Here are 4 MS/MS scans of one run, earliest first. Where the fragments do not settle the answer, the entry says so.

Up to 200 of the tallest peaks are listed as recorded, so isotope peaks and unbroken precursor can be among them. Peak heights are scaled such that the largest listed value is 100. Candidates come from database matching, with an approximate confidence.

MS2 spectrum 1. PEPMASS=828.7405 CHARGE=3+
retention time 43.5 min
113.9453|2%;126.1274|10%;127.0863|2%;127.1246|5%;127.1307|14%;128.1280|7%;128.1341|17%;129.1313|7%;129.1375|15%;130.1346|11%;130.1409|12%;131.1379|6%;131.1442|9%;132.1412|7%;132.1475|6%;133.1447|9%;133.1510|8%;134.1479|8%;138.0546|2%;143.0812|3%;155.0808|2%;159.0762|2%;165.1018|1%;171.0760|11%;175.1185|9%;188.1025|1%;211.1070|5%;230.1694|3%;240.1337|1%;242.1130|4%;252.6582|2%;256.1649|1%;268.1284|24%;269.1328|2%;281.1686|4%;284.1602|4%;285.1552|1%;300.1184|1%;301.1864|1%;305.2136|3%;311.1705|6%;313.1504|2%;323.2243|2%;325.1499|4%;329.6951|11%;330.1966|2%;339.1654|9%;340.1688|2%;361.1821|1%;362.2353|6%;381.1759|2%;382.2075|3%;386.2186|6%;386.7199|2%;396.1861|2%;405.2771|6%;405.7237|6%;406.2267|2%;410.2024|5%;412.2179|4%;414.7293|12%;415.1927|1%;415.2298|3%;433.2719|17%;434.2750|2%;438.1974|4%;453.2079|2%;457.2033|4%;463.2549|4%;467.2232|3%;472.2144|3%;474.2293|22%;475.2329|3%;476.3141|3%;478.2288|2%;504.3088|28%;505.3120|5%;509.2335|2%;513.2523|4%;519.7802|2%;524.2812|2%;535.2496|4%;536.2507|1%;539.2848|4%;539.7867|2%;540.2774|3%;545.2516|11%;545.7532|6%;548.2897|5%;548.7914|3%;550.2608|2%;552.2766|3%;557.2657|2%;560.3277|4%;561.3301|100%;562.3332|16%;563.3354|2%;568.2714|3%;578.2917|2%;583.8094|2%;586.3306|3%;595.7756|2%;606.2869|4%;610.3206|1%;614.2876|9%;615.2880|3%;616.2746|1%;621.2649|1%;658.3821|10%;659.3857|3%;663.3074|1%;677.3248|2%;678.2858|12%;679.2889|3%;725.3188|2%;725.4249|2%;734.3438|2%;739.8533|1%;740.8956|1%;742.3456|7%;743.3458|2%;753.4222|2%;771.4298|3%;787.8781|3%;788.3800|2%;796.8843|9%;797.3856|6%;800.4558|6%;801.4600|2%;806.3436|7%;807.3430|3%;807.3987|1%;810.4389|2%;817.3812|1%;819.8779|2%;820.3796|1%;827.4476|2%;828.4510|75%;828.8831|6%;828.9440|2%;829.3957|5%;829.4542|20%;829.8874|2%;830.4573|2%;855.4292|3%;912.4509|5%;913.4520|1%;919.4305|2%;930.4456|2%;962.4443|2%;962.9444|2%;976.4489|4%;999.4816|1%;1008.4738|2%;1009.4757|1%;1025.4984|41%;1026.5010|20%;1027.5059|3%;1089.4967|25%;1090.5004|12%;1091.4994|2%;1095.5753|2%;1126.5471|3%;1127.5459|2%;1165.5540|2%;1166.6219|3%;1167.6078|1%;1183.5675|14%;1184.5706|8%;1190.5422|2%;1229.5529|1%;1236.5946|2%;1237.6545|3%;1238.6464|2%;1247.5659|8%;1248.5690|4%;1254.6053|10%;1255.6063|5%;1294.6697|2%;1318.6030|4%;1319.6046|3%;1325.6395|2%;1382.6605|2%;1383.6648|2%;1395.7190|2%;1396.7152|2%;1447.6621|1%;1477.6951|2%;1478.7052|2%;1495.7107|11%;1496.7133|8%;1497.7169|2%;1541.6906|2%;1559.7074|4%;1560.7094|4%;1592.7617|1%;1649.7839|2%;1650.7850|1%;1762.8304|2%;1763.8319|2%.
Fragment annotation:
126.1274: reporter ion
127.0863: internal-GP-CO
127.1246: reporter ion
127.1307: reporter ion
128.1280: reporter ion
128.1341: reporter ion
129.1313: reporter ion
129.1375: reporter ion
130.1346: reporter ion
130.1409: reporter ion
131.1379: reporter ion
131.1442: reporter ion
132.1412: reporter ion
132.1475: reporter ion
133.1447: reporter ion
133.1510: reporter ion
134.1479: reporter ion
143.0812: internal-AA
155.0808: internal-GP
159.0762: internal-GT
171.0760: internal-P[Oxidation]G
175.1185: y1+
211.1070: internal-PP[Oxidation]
242.1130: internal-P[Oxidation]GA
268.1284: internal-GPP[Oxidation]
269.1328: internal-GPP[Oxidation] isotope
284.1602: internal-P[Oxidation]GL
300.1184: internal-P[Oxidation]GE
305.2136: cleaved tag
313.1504: internal-P[Oxidation]GAA
325.1499: internal-GPP[Oxidation]G
339.1654: internal-AGPP[Oxidation]
340.1688: internal-AGPP[Oxidation] isotope
361.1821: y3+
362.2353: b1+
381.1759: internal-P[Oxidation]GPP[Oxidation]
405.2771: a2+
410.2024: internal-PP[Oxidation]GAA
412.2179: internal-P[Oxidation]GLQ
433.2719: b2+
434.2750: b2+ isotope
438.1974: internal-P[Oxidation]GPP[Oxidation]G
457.2033: y4-NH3+
467.2232: internal-PP[Oxidation]GAAG
474.2293: y4+
475.2329: y4+ isotope
476.3141: a3+
478.2288: internal-PP[Oxidation]GPP[Oxidation]
504.3088: b3+
505.3120: b3+ isotope
509.2335: internal-P[Oxidation]GPP[Oxidation]GA
513.2523: y10-CH4SO++
535.2496: internal-PP[Oxidation]GPP[Oxidation]G
536.2507: internal-PP[Oxidation]GPP[Oxidation]G isotope
545.2516: y10++
545.7532: y10++ isotope
557.2657: y5-CH4SO+
561.3301: b4+
562.3332: b4+ isotope
563.3354: b4+ 2nd isotope
595.7756: y11++
614.2876: y6-CH4SO+
615.2880: y6-CH4SO+ isotope
616.2746: internal-P[Oxidation]GLQGM[Oxidation]
621.2649: y5+
658.3821: b5+
659.3857: b5+ isotope
678.2858: y6+
679.2889: y6+ isotope
742.3456: y7-CH4SO+
743.3458: y7-CH4SO+ isotope
753.4222: b6-H2O+
771.4298: b6+
806.3436: y7+
807.3430: y7+ isotope
810.4389: b7-H2O+
819.8779: y17-H2O++
820.3796: y17-H2O++ isotope
855.4292: y8-CH4SO+
912.4509: y9-CH4SO+
913.4520: y9-CH4SO+ isotope
919.4305: y8+
930.4456: y20-CH4SO++
962.4443: y20++
962.9444: y20++ isotope
976.4489: y9+
1025.4984: y10-CH4SO+
1026.5010: y10-CH4SO+ isotope
1027.5059: y10-CH4SO+ 2nd isotope
1089.4967: y10+
1090.5004: y10+ isotope
1091.4994: y10+ 2nd isotope
1095.5753: b10+
1126.5471: y11-CH4SO+
1127.5459: y11-CH4SO+ isotope
1183.5675: y12-CH4SO+
1184.5706: y12-CH4SO+ isotope
1190.5422: y11+
1229.5529: y12-H2O+
1237.6545: b12+
1247.5659: y12+
1248.5690: y12+ isotope
1254.6053: y13-CH4SO+
1255.6063: y13-CH4SO+ isotope
1294.6697: b13+
1318.6030: y13+
1319.6046: y13+ isotope
1325.6395: y14-CH4SO+
1382.6605: y15-CH4SO+
1383.6648: y15-CH4SO+ isotope
1395.7190: b14+
1396.7152: b14+ isotope
1495.7107: y16-CH4SO+
1496.7133: y16-CH4SO+ isotope
1497.7169: y16-CH4SO+ 2nd isotope
1541.6906: y16-H2O+
1559.7074: y16+
1560.7094: y16+ isotope
1592.7617: y17-CH4SO+
1649.7839: y18-CH4SO+
1650.7850: y18-CH4SO+ isotope
1762.8304: y19-CH4SO+
1763.8319: y19-CH4SO+ isotope
Best hit: [TMTpro]-GAAGPP[Oxidation]GPP[Oxidation]GAAGTP[Oxidation]GLQGM[Oxidation]P[Oxidation]GER (0.75)

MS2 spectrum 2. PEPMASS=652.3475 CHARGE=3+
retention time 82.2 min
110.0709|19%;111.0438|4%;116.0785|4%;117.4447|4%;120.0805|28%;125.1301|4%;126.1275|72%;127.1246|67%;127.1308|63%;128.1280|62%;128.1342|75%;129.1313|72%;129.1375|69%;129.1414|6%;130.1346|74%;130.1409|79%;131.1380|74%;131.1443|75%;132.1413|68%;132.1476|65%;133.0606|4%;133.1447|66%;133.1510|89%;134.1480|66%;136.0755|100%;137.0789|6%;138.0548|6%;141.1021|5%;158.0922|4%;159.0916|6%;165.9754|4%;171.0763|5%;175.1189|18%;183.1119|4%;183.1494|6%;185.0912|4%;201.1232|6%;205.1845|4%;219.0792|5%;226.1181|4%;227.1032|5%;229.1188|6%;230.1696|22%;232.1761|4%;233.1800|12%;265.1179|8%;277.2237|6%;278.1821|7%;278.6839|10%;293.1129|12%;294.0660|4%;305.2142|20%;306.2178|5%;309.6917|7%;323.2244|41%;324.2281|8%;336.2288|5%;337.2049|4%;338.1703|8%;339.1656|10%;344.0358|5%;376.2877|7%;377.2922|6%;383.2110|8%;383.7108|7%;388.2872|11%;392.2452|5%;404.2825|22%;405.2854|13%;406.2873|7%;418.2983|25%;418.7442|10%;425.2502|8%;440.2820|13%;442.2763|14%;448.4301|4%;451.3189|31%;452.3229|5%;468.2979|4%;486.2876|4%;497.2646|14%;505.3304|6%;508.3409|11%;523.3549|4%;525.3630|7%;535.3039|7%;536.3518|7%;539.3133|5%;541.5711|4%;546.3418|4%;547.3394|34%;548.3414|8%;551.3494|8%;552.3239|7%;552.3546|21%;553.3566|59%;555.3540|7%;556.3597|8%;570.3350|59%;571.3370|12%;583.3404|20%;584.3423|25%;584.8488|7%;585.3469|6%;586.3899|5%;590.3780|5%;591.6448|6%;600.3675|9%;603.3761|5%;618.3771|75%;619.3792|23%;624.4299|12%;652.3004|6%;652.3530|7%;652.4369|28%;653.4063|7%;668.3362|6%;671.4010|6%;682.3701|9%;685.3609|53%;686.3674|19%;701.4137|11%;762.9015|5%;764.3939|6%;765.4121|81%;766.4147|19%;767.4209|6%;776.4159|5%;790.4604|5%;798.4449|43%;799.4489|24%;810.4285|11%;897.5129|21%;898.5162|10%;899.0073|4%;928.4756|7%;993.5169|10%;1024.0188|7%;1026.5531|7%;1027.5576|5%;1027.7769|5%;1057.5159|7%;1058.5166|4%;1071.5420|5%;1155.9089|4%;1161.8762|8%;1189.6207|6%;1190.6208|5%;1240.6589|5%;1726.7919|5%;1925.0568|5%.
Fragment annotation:
126.1275: reporter ion
127.1246: reporter ion
127.1308: reporter ion
128.1280: reporter ion
128.1342: reporter ion
129.1313: reporter ion
129.1375: reporter ion
129.1414: reporter ion
130.1346: reporter ion
130.1409: reporter ion
131.1380: reporter ion
131.1443: reporter ion
132.1413: reporter ion
132.1476: reporter ion
133.1447: reporter ion
133.1510: reporter ion
134.1480: reporter ion
136.0755: Imm-Y
137.0789: Imm-Y isotope
158.0922: y1-NH3+
175.1189: y1+
201.1232: internal-EV-CO
219.0792: internal-AM[Oxidation]
229.1188: internal-EV
265.1179: internal-YE-CO
293.1129: internal-YE
305.2142: cleaved tag
306.2178: cleaved tag isotope
418.2983: b1+
425.2502: y4-NH3+
442.2763: y4+
547.3394: b2+
548.3414: b2+ isotope
570.3350: y5+
571.3370: y5+ isotope
590.3780: a3+
600.3675: b3-H2O+
618.3771: b3+
619.3792: b3+ isotope
668.3362: y6-NH3+
685.3609: y6+
686.3674: y6+ isotope
701.4137: b4-CH4SO+
765.4121: b4+
766.4147: b4+ isotope
767.4209: b4+ 2nd isotope
798.4449: y7+
799.4489: y7+ isotope
897.5129: y8+
898.5162: y8+ isotope
928.4756: b5+
993.5169: b6-CH4SO+
1026.5531: y9+
1027.5576: y9+ isotope
1057.5159: b6+
1058.5166: b6+ isotope
1189.6207: y10+
1190.6208: y10+ isotope
Best hit: [TMTpro]-LEAM[Oxidation]YEVIDQGPIR selected as M+1 (0.99)
Formula: C80[13C]7H141N19[15N]2O27S

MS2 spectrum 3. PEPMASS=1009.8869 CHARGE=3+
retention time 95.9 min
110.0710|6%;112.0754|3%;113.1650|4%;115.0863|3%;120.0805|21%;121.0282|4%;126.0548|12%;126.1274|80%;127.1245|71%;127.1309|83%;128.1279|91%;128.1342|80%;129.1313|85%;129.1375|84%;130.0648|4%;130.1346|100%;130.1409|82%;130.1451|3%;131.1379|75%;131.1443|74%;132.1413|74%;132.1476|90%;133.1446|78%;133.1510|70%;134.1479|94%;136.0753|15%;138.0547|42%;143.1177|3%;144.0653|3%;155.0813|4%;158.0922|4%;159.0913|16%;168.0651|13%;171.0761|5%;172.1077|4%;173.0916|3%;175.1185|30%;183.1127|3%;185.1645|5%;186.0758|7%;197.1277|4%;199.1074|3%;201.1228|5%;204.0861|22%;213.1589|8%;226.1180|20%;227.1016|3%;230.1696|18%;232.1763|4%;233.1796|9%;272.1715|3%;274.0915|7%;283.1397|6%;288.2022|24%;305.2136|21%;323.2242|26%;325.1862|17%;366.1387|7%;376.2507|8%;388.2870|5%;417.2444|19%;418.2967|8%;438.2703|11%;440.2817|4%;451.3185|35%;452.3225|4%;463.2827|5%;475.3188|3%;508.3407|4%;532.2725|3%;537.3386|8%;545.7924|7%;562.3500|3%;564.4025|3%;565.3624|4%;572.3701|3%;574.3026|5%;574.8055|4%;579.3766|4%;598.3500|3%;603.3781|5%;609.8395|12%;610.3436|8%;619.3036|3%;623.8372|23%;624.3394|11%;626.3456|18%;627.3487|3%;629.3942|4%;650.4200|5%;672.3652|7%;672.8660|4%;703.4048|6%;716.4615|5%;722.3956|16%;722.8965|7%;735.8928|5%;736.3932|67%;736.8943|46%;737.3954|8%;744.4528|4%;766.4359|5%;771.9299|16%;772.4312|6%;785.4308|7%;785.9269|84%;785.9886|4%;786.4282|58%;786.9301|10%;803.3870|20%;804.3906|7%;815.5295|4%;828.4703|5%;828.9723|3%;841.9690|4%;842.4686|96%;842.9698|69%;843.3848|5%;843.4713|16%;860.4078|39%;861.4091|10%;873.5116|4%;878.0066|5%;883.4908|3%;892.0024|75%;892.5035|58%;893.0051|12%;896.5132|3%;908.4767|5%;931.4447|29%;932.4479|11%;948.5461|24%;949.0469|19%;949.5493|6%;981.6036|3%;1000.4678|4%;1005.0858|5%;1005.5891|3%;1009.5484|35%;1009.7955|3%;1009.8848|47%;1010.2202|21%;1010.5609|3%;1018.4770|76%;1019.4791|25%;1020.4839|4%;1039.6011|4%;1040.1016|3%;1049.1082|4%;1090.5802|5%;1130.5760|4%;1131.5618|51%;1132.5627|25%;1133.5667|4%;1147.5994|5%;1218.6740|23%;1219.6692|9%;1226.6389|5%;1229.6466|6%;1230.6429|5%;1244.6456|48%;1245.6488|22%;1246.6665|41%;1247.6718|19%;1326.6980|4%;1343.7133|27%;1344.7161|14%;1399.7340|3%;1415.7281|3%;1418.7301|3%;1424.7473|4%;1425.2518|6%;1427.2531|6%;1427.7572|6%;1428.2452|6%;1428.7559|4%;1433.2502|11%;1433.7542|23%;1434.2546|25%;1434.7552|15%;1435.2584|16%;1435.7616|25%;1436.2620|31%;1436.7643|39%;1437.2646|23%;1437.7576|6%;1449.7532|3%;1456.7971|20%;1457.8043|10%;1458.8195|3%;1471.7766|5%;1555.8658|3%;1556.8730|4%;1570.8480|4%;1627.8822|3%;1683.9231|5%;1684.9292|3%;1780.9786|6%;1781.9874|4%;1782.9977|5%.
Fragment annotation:
126.1274: reporter ion
127.1245: reporter ion
127.1309: reporter ion
128.1279: reporter ion
128.1342: reporter ion
129.1313: reporter ion
129.1375: reporter ion
130.1346: reporter ion
130.1409: reporter ion
130.1451: reporter ion
131.1379: reporter ion
131.1443: reporter ion
132.1413: reporter ion
132.1476: reporter ion
133.1446: reporter ion
133.1510: reporter ion
134.1479: reporter ion
155.0813: internal-GP
158.0922: y1-NH3+
175.1185: y1+
183.1127: internal-IS-H2O
185.1645: internal-VL-CO
197.1277: internal-VP
201.1228: internal-IS
213.1589: internal-VL
226.1180: internal-PQ
288.2022: y2+
305.2136: cleaved tag
325.1862: internal-VPQ
376.2507: b1+
417.2444: y3+
438.2703: internal-PQVL
532.2725: y4+
537.3386: internal-PQVLV
545.7924: b8++
574.3026: b9++
574.8055: b9++ isotope
619.3036: y5+
623.8372: b10++
624.3394: b10++ isotope
650.4200: internal-PQVLVL
672.3652: b11++
672.8660: b11++ isotope
736.3932: b12++
736.8943: b12++ isotope
737.3954: b12++ 2nd isotope
785.9269: b13++
786.4282: b13++ isotope
786.9301: b13++ 2nd isotope
803.3870: y7+
804.3906: y7+ isotope
842.4686: b14++
842.9698: b14++ isotope
843.3848: y8-NH3+
843.4713: b14++ 2nd isotope
860.4078: y8+
861.4091: y8+ isotope
883.4908: b15-NH3++
892.0024: b15++
892.5035: b15++ isotope
893.0051: b15++ 2nd isotope
931.4447: y9+
932.4479: y9+ isotope
948.5461: b16++
949.0469: b16++ isotope
949.5493: b16++ 2nd isotope
1000.4678: y10-H2O+
1005.0858: b17++
1005.5891: b17++ isotope
1009.5484: precursor+++
1009.8848: precursor+++ isotope
1010.2202: precursor+++ 2nd isotope
1010.5609: precursor+++ 3rd isotope
1018.4770: y10+
1019.4791: y10+ isotope
1020.4839: y10+ 2nd isotope
1039.6011: b18-H2O++
1040.1016: b18-H2O++ isotope
1090.5802: b8+
1130.5760: b9-NH3+
1131.5618: y11+
1132.5627: y11+ isotope
1133.5667: y11+ 2nd isotope
1147.5994: b9+
1218.6740: a10+
1219.6692: a10+ isotope
1226.6389: y12-H2O+
1229.6466: b10-NH3+
1230.6429: b10-NH3+ isotope
1244.6456: y12+
1245.6488: y12+ isotope
1246.6665: b10+
1247.6718: b10+ isotope
1326.6980: b11-NH3+
1343.7133: b11+
1344.7161: b11+ isotope
1456.7971: y14+
1457.8043: y14+ isotope
1458.8195: y14+ 2nd isotope
1471.7766: b12+
1555.8658: y15+
1556.8730: y15+ isotope
1570.8480: b13+
1683.9231: b14+
1684.9292: b14+ isotope
1780.9786: y17+
1781.9874: y17+ isotope
1782.9977: y17+ 2nd isotope
Best hit: [TMTpro]-AGGSRVEEGVPQVLVLISAGPSSDEIR selected as M+1 (0.99)
Formula: C124[13C]7H221N35[15N]2O44

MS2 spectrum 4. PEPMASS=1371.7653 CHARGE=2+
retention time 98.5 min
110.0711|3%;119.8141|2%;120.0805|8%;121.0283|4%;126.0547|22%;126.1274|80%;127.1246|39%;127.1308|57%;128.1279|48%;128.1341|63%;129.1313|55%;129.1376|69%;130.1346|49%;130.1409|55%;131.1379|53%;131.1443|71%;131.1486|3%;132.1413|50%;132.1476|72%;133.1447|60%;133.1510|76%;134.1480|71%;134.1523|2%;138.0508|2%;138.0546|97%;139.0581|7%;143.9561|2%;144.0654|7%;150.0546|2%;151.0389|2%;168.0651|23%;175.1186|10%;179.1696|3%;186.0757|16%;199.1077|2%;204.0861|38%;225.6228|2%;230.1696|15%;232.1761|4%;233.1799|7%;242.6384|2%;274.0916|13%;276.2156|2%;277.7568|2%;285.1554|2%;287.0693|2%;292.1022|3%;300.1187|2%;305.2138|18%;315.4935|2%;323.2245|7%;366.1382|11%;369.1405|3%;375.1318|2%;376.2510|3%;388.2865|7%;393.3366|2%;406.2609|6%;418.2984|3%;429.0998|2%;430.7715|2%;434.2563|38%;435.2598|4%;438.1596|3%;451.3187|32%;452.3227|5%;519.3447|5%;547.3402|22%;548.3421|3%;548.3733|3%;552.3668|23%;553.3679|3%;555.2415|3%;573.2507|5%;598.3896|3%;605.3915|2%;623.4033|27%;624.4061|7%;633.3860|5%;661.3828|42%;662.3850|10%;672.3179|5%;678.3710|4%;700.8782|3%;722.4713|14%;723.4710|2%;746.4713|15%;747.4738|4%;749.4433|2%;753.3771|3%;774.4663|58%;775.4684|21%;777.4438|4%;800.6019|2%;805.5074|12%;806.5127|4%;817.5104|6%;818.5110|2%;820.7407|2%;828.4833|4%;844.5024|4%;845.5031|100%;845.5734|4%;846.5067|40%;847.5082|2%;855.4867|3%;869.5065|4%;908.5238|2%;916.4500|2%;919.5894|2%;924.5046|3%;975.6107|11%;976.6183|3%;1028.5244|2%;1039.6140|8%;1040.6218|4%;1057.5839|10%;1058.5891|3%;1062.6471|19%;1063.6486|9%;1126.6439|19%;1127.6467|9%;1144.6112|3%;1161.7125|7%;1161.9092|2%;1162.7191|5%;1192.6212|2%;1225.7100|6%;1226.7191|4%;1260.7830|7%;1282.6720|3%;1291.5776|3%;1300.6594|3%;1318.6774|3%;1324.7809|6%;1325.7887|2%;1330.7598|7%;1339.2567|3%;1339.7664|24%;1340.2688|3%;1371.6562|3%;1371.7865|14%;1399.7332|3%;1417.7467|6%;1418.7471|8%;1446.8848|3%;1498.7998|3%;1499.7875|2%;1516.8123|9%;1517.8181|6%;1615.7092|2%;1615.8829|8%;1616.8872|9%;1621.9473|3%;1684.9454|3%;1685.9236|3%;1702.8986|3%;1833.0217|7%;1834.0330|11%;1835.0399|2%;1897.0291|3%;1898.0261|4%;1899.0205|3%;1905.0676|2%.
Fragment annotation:
126.1274: reporter ion
127.1246: reporter ion
127.1308: reporter ion
128.1279: reporter ion
128.1341: reporter ion
129.1313: reporter ion
129.1376: reporter ion
130.1346: reporter ion
130.1409: reporter ion
131.1379: reporter ion
131.1443: reporter ion
131.1486: reporter ion
132.1413: reporter ion
132.1476: reporter ion
133.1447: reporter ion
133.1510: reporter ion
134.1480: reporter ion
134.1523: reporter ion
300.1187: internal-PDS
305.2138: cleaved tag
406.2609: a1+
434.2563: b1+
435.2598: b1+ isotope
451.3187: y1+
452.3227: y1+ isotope
519.3447: a2+
547.3402: b2+
548.3421: b2+ isotope
552.3668: y2+
553.3679: y2+ isotope
573.2507: internal-PDSSSV
605.3915: y3-H2O+
623.4033: y3+
624.4061: y3+ isotope
633.3860: a3+
661.3828: b3+
662.3850: b3+ isotope
722.4713: y4+
723.4710: y4+ isotope
746.4713: a4+
747.4738: a4+ isotope
774.4663: b4+
775.4684: b4+ isotope
805.5074: y5-CH4SO+
806.5127: y5-CH4SO+ isotope
817.5104: a5+
818.5110: a5+ isotope
828.4833: b5-NH3+
845.5031: b5+
846.5067: b5+ isotope
847.5082: b5+ 2nd isotope
869.5065: y5+
975.6107: y7-CH4SO+
976.6183: y7-CH4SO+ isotope
1039.6140: y7+
1040.6218: y7+ isotope
1057.5839: b7+
1058.5891: b7+ isotope
1062.6471: y8-CH4SO+
1063.6486: y8-CH4SO+ isotope
1126.6439: y8+
1127.6467: y8+ isotope
1144.6112: b8+
1161.7125: y9-CH4SO+
1162.7191: y9-CH4SO+ isotope
1225.7100: y9+
1226.7191: y9+ isotope
1260.7830: y10-CH4SO+
1300.6594: b10-H2O+
1318.6774: b10+
1324.7809: y10+
1325.7887: y10+ isotope
1339.2567: precursor-CH4SO++
1339.7664: precursor-CH4SO++ isotope
1340.2688: precursor-CH4SO++ 2nd isotope
1399.7332: b11-H2O+
1417.7467: b11+
1418.7471: b11+ isotope
1446.8848: y12-CH4SO+
1498.7998: b12-H2O+
1516.8123: b12+
1517.8181: b12+ isotope
1615.8829: b13+
1616.8872: b13+ isotope
1684.9454: y14+
1833.0217: y16-CH4SO+
1834.0330: y16-CH4SO+ isotope
1835.0399: y16-CH4SO+ 2nd isotope
1897.0291: y16+
1898.0261: y16+ isotope
1899.0205: y16+ 2nd isotope
Best hit: [TMTpro]-EINLAPDSSSVVVSGLM[Oxidation]VATK[TMTpro] selected as M+1 (0.99)
Formula: C107[13C]14H207N25[15N]4O39S

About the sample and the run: The origin of the sample is Homo sapiens. Proteins were digested with trypsin. Which instrument and fragmentation? Orbitrap Exploris 480 and HCD.